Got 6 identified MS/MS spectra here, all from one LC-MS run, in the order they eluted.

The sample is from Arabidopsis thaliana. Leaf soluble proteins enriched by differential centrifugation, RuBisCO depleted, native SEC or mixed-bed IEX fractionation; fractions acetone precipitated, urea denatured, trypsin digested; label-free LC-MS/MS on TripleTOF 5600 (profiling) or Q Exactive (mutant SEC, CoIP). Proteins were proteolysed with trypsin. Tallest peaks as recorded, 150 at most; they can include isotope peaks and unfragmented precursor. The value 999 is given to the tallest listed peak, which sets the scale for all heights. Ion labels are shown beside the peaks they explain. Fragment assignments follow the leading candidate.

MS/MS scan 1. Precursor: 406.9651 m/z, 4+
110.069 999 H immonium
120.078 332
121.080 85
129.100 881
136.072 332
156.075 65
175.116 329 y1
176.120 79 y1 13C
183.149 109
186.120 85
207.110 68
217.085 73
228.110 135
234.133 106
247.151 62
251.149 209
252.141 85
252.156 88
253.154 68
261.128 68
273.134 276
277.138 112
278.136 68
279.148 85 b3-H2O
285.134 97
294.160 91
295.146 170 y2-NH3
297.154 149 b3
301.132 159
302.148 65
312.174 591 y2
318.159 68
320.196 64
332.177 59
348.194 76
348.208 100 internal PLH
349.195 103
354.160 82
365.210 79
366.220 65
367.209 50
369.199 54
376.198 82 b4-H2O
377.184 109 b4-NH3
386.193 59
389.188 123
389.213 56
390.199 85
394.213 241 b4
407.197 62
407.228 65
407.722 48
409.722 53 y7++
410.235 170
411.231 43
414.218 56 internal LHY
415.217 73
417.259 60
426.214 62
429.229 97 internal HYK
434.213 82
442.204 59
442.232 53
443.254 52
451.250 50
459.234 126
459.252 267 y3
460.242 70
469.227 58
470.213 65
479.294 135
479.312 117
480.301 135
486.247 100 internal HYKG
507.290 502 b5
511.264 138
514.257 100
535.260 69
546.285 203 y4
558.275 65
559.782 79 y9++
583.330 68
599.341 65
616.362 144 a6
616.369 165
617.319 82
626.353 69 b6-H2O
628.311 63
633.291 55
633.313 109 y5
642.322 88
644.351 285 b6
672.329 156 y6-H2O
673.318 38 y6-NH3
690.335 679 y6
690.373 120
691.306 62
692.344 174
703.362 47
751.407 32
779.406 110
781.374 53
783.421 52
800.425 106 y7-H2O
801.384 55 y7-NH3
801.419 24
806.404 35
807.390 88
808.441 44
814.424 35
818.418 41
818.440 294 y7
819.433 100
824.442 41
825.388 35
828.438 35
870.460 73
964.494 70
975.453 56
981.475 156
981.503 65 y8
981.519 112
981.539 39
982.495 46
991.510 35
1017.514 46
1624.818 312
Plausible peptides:
* (pyro)-QGKPLHYKGSSFHR | 99%
Modified residues: cyclisation to pyroglutamate on the N-terminus
Precursor error: +2.6 ppm

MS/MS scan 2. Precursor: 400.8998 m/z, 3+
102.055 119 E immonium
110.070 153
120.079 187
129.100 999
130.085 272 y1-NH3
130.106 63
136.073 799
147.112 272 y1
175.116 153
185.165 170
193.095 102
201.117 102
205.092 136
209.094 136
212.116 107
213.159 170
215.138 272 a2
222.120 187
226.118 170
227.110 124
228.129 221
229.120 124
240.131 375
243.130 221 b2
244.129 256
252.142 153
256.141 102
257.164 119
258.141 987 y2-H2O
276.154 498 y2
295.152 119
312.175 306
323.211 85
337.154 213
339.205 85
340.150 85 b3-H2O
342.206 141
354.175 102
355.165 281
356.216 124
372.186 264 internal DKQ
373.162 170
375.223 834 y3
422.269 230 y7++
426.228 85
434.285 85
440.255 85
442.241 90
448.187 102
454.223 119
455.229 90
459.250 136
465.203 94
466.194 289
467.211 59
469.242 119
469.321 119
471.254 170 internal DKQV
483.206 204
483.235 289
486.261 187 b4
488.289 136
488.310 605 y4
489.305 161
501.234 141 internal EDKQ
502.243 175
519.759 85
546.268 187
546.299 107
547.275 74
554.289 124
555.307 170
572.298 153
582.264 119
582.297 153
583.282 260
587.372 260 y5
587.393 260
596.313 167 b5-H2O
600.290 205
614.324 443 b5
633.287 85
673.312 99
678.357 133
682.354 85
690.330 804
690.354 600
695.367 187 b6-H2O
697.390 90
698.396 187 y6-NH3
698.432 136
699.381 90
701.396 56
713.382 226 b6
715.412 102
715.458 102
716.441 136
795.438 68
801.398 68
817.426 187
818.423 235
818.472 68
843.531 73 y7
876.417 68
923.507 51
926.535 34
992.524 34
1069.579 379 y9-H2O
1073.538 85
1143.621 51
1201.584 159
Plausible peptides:
* IEDKQVIVEK | 99%
Modified residues: none
Precursor error: +1.2 ppm

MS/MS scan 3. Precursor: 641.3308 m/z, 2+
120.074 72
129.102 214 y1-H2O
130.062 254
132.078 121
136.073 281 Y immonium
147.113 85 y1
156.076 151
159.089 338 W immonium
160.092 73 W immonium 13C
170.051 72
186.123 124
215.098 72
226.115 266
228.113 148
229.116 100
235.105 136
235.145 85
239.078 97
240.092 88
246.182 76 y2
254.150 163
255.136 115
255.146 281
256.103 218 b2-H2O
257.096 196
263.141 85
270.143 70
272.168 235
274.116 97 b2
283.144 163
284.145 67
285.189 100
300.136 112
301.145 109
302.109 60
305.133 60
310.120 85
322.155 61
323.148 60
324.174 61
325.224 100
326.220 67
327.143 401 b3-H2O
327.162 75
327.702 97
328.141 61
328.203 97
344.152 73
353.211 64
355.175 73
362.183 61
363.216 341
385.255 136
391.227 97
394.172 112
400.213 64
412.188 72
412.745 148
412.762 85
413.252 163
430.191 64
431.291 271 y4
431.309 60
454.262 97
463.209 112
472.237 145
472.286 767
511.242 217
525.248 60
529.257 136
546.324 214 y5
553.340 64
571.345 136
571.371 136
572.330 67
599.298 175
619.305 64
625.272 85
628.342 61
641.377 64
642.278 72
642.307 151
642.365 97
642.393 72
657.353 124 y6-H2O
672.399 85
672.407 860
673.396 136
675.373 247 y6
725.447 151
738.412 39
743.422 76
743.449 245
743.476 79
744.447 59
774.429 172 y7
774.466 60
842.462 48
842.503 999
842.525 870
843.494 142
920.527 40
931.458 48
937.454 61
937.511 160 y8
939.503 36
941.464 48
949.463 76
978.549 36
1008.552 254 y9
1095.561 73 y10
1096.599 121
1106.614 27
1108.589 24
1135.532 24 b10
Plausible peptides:
* WSAYVEDGKVK | 99%
Modified residues: none
Precursor error: +5.4 ppm

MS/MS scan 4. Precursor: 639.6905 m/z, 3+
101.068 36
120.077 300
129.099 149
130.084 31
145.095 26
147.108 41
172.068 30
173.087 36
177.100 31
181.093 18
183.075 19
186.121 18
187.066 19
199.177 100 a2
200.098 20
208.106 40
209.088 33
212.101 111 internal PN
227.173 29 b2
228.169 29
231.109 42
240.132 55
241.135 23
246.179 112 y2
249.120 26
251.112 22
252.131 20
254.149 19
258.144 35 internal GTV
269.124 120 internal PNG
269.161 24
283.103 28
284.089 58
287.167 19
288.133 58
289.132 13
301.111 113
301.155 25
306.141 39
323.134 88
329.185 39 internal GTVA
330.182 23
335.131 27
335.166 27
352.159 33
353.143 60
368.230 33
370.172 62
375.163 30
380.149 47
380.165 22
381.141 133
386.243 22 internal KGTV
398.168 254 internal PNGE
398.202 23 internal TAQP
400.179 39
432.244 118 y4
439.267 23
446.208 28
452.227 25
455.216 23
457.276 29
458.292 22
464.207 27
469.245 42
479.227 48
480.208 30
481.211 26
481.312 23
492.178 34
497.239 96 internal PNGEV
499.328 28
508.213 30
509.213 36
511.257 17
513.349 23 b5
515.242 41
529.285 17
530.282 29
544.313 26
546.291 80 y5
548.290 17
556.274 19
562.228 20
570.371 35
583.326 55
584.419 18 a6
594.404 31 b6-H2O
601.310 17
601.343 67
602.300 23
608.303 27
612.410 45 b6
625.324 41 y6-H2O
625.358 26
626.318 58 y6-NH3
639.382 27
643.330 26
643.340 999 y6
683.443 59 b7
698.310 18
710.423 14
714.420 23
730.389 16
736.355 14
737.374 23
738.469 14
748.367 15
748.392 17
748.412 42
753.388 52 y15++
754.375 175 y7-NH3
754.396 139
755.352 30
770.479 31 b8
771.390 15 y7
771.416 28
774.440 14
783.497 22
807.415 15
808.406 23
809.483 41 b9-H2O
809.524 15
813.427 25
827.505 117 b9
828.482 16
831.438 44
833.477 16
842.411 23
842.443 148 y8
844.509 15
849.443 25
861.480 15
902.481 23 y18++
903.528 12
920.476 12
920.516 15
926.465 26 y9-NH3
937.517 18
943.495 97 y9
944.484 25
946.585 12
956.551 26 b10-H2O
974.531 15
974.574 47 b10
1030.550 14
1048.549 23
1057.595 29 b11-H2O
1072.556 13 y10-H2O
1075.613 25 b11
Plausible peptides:
* IIKGTVASGFTAQPNGEVK | 99%
Modified residues: none
Precursor error: +6.7 ppm

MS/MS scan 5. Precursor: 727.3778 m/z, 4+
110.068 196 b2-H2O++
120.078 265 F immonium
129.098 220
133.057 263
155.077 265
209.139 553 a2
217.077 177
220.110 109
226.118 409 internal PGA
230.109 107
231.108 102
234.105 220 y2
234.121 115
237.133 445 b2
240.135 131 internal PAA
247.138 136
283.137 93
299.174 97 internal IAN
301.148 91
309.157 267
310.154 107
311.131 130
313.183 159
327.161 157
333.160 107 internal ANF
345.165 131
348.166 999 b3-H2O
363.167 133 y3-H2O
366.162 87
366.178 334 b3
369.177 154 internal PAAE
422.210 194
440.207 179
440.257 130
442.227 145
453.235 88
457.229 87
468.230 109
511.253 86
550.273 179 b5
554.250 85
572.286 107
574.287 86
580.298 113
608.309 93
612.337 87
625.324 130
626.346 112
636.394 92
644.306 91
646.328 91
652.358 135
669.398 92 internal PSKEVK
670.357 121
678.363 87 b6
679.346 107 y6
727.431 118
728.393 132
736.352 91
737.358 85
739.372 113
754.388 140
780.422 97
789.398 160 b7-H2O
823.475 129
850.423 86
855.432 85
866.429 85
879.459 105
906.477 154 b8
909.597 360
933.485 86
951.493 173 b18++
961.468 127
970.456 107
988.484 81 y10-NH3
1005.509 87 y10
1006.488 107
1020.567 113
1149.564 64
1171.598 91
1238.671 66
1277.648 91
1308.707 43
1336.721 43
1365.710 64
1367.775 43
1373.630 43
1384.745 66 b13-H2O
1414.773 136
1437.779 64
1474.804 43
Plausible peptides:
* HVEPSKEVKPAAEAQATQPGATIANFTN | 90%
Modified residues: none
Precursor error: +8.6 ppm

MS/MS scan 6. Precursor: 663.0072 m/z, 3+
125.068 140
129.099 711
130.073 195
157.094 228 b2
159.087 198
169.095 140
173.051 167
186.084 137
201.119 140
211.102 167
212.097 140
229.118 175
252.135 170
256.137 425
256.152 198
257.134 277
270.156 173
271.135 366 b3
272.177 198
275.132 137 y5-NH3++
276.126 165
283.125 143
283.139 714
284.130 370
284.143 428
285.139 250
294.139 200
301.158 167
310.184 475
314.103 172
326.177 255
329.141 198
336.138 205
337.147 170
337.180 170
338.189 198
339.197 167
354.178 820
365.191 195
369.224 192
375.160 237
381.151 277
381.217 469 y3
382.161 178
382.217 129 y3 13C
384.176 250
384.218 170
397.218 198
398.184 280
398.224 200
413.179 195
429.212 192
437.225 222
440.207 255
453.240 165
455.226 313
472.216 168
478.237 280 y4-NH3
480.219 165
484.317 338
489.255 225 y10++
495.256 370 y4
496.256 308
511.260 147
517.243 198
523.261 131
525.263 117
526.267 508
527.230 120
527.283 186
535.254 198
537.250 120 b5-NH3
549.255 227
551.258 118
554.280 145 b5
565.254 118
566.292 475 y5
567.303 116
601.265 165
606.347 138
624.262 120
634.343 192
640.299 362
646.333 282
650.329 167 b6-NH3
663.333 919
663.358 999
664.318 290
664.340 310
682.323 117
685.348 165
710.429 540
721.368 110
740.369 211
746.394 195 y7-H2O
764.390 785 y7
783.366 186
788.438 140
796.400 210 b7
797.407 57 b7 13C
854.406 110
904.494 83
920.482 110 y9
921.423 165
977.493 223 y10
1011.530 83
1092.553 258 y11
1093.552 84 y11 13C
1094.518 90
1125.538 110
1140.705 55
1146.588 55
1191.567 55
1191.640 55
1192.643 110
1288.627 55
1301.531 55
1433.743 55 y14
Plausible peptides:
* GVNPWIEVDGGVTPANAYK | 99%
Modified residues: none
Precursor error: +7.6 ppm